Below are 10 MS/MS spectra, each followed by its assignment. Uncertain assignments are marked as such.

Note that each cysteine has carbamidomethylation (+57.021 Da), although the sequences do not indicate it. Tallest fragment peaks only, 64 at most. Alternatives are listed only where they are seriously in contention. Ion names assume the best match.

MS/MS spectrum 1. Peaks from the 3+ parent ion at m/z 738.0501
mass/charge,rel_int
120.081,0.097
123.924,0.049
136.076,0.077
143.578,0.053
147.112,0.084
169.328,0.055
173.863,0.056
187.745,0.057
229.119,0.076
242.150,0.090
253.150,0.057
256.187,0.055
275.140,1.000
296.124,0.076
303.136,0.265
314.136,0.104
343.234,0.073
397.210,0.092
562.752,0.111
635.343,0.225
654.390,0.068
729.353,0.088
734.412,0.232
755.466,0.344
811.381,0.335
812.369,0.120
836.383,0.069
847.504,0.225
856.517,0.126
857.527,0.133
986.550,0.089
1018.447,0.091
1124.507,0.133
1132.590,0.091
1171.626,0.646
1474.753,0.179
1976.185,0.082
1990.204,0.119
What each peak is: {"147.112": "y1 +K", "635.343": "y5", "734.412": "y6 +V", "847.504": "y7 +L", "811.381": "b7", "1124.507": "b10 +PTD", "562.752": "b10++", "343.234": "y3-CH4SO", "296.124": "int(PTD-H2O)", "314.136": "int(PTD)"}
ID: NM(+15.99)VHLAEPTDLQLVLDM(+15.99)IK (prob. 90%)
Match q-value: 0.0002

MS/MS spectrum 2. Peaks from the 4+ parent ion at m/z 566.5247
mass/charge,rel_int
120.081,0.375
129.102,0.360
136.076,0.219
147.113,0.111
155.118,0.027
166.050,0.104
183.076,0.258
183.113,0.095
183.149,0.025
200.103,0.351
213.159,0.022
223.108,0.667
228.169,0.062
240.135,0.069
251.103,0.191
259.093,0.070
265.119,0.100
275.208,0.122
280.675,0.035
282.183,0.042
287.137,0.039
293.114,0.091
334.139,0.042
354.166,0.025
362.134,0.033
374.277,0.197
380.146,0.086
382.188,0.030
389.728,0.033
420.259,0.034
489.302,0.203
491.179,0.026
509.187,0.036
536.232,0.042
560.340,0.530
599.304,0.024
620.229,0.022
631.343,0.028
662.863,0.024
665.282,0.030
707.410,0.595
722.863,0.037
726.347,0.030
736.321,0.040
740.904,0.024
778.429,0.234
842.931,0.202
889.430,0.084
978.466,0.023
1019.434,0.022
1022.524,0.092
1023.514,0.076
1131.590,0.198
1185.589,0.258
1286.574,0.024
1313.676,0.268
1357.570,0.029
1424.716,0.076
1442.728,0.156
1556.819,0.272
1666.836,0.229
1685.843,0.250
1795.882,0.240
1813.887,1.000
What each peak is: {"147.113": "y1 +K", "275.208": "y2 +K", "374.277": "y3 +V", "489.302": "y4 +D", "560.340": "y5 +A", "280.675": "y5++", "707.410": "y6 +F", "389.728": "y7++ +A", "1022.524": "y9 +DE", "1185.589": "y10 +Y", "1313.676": "y11 +K", "1442.728": "y12 +E", "842.931": "y14++ +EI", "1813.887": "y15 +E", "200.103": "b2 +AQ", "287.137": "b3 +S", "129.102": "y1-H2O", "1424.716": "y12-H2O", "1666.836": "y14-H2O", "1795.882": "y15-H2O", "183.076": "b2-NH3", "223.108": "int(SY-CO)", "228.169": "int(VK)", "251.103": "int(SY)", "259.093": "int(EE)", "265.119": "int(YE-CO)", "293.114": "int(YE)", "334.139": "int(FAD)", "362.134": "int(SYE-H2O)", "380.146": "int(SYE)", "509.187": "int(SYEE)", "536.232": "int(EKYD)", "120.081": "imm(F)", "136.076": "imm(Y)"}
ID: AQSYEEIEKYDEAFADVKK (prob. 99%)
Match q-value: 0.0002

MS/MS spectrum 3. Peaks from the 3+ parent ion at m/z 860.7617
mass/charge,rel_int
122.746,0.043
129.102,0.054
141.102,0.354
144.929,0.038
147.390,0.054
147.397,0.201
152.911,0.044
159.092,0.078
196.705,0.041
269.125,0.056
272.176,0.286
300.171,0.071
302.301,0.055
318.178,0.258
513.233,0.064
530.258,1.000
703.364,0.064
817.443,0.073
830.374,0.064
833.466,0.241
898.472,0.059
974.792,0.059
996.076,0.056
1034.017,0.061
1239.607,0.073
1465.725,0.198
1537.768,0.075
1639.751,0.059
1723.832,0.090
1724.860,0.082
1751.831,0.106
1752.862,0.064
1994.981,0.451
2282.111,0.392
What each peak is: {"318.178": "y3 +GNK", "530.258": "y5 +PD", "898.472": "y9", "1994.981": "y20", "300.171": "b2 +LW", "129.102": "y1-H2O", "513.233": "y5-NH3", "703.364": "b14-H2O++", "272.176": "a2", "159.092": "imm(W)"}
ID: LWGGTAPALSRPSEDGSPSAIPDGNK (prob. 60%)

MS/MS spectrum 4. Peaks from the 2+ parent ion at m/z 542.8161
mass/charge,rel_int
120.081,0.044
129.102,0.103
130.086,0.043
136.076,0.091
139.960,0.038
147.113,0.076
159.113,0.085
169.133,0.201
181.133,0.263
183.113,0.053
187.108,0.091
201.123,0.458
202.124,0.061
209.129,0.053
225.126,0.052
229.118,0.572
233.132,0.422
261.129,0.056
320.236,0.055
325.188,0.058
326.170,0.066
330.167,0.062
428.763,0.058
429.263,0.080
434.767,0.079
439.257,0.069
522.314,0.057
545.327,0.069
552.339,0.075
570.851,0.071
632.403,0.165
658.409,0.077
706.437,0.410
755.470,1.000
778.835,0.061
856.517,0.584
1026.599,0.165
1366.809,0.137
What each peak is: {"147.113": "y1 +K", "545.327": "y5", "658.409": "y6 +L", "755.470": "y7 +P", "856.517": "y8 +T", "428.763": "y8++", "229.118": "b2 +VE", "330.167": "b3 +T", "129.102": "y1-H2O", "130.086": "y1-NH3", "187.108": "y2-NH3", "201.123": "a2", "326.170": "int(PLD)", "439.257": "int(PLDI)", "552.339": "int(PLDIL)", "202.124": "a2 isotope"}
ID: VETPLDILGK (prob. 99%)
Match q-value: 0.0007

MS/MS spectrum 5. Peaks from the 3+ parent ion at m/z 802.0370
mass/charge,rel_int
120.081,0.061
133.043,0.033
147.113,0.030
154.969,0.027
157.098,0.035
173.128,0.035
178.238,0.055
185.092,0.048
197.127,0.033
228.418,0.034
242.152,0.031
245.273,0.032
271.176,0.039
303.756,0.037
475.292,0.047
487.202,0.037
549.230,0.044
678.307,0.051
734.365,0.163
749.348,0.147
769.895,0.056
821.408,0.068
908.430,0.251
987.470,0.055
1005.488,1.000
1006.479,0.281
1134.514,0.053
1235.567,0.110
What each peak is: {"147.113": "y1 +K", "475.292": "y5", "734.365": "y8 +GSD", "821.408": "y9 +S", "908.430": "y10 +S", "1005.488": "y11 +P", "1134.514": "y12 +E", "1235.567": "y13 +T", "678.307": "b7", "749.348": "b8 +A", "987.470": "y11-H2O", "173.128": "a2", "157.098": "int(PS-CO)", "185.092": "int(PS)", "120.081": "imm(F)", "133.043": "imm(C(cam))"}
ID: VTGGEYAAFCLTEPSSGSDAGSIK (prob. 90%)
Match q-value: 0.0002

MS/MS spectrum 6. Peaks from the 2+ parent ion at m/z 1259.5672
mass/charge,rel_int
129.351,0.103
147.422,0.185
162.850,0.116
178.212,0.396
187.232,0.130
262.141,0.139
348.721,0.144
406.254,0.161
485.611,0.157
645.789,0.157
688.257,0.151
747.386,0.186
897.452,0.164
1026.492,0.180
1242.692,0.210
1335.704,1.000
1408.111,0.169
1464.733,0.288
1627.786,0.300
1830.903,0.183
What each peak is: {"262.141": "y2 +DK", "897.452": "y9", "1026.492": "y10 +E", "1335.704": "y13 +PLV", "1464.733": "y14 +E", "1627.786": "y15 +Y"}
ID: EM(+15.99)EEQDLYEPLVEHSSGPLGDK (prob. 90%)
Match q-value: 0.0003

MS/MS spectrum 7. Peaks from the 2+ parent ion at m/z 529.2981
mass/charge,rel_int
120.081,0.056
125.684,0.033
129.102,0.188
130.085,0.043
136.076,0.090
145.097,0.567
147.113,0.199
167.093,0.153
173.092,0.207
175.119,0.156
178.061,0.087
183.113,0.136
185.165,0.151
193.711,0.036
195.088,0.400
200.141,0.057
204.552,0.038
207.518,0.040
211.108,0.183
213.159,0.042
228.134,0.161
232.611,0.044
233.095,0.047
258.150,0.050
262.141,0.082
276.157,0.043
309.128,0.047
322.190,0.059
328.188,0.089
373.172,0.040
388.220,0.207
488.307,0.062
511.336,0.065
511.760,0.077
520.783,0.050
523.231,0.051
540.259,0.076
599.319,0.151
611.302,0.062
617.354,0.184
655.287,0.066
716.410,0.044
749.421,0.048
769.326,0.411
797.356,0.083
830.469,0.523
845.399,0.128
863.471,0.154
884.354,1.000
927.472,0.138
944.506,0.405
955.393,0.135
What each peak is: {"147.113": "y1 +K", "276.157": "y2 +E", "488.307": "y4 +LV", "617.354": "y5 +E", "716.410": "y6 +V", "830.469": "y8 +GG", "944.506": "y9 +N", "228.134": "b2 +LN", "129.102": "y1-H2O", "130.085": "y1-NH3", "927.472": "y9-NH3", "211.108": "b2-NH3", "200.141": "a2", "520.783": "parent-NH3++"}
ID: LNGGVELVEK (prob. 99%)
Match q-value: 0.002

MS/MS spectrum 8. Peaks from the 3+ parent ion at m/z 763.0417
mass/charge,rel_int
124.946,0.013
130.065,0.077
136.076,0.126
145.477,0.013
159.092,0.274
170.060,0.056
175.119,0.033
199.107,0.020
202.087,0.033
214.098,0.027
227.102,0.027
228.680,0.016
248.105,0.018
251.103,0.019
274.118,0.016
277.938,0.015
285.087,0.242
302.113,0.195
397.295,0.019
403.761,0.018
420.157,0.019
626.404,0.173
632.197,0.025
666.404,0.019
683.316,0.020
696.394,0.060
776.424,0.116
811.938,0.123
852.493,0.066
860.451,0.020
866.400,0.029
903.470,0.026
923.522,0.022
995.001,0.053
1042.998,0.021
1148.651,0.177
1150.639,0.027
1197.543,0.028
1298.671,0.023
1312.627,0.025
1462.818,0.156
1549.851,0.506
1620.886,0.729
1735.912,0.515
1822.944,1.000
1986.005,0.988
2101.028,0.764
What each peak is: {"175.119": "y1 +R", "626.404": "y6", "852.493": "y8 +PE", "923.522": "y9 +A", "1148.651": "y11 +PQ", "696.394": "y13++ +SR", "1462.818": "y14 +A", "1549.851": "y15 +S", "1620.886": "y16 +A", "1735.912": "y17 +D", "1822.944": "y18 +S", "1986.005": "y19 +Y", "2101.028": "y20 +D", "302.113": "b2 +WD", "903.470": "y18-NH3++", "274.118": "a2", "199.107": "int(PE-CO)", "227.102": "int(PE)", "251.103": "int(YS)", "136.076": "imm(Y)", "159.092": "imm(W)"}
ID: WDYSDASASRPQAPEPALAVR (prob. 99%)
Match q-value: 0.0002

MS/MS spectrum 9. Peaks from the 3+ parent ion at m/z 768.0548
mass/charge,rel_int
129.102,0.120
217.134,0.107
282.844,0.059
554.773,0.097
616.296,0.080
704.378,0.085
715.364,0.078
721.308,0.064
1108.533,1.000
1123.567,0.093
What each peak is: {"704.378": "y6", "1108.533": "y9 +PFC", "554.773": "y9++", "1123.567": "b11", "129.102": "y1-H2O"}
ID: KAPPPLESMTAAPFCVTDELK (prob. 60%)

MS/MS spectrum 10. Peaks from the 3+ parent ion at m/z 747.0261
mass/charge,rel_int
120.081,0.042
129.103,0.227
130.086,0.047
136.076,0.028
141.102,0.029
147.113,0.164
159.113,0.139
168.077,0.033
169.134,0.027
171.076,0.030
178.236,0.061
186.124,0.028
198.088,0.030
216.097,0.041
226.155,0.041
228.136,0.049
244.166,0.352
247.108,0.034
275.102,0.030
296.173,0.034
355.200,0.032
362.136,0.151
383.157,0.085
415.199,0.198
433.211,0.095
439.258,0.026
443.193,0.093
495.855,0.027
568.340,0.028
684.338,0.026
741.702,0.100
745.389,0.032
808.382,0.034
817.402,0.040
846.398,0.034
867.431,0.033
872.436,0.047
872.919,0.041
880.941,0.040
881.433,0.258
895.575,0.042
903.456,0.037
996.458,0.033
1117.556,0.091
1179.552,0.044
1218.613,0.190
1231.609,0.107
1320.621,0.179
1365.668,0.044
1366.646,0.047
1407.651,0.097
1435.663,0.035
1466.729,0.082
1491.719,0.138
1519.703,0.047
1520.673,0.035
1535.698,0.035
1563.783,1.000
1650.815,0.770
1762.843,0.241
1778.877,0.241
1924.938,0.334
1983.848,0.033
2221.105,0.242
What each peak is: {"147.113": "y1 +K", "244.166": "y2 +P", "1117.556": "y9", "1218.613": "y10 +T", "1466.729": "y12 +TF", "1563.783": "y13 +P", "1650.815": "y14 +S", "1778.877": "y15 +Q", "275.102": "b2 +(-17.03)-QY", "362.136": "b3 +S", "129.103": "y1-H2O", "130.086": "y1-NH3", "226.155": "y2-H2O", "355.200": "y3-H2O", "817.402": "y14-NH3++", "880.941": "y15-H2O++", "881.433": "y15-NH3++", "443.193": "b4-H2O", "247.108": "a2", "198.088": "int(QS-H2O)", "216.097": "int(QS)", "228.136": "int(VQ)", "433.211": "int(SPTF)", "120.081": "imm(F)", "136.076": "imm(Y)"}
ID: (-17.03)-QYSVQSPTFTSFRPQEEPK (prob. 99%)
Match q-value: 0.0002

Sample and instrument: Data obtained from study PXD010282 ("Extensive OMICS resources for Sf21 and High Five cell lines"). Organisms in this study: Spodoptera frugiperda and Trichoplusia ni. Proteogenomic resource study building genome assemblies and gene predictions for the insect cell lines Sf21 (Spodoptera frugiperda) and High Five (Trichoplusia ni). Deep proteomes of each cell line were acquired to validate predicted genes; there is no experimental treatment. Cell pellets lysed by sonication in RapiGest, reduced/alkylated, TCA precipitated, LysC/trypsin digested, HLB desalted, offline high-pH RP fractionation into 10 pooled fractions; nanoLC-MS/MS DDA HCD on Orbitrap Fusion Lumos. Peptides were produced with trypsin as the protease. Fragment peaks have been charge-reduced to 1+ wherever their charge could be determined.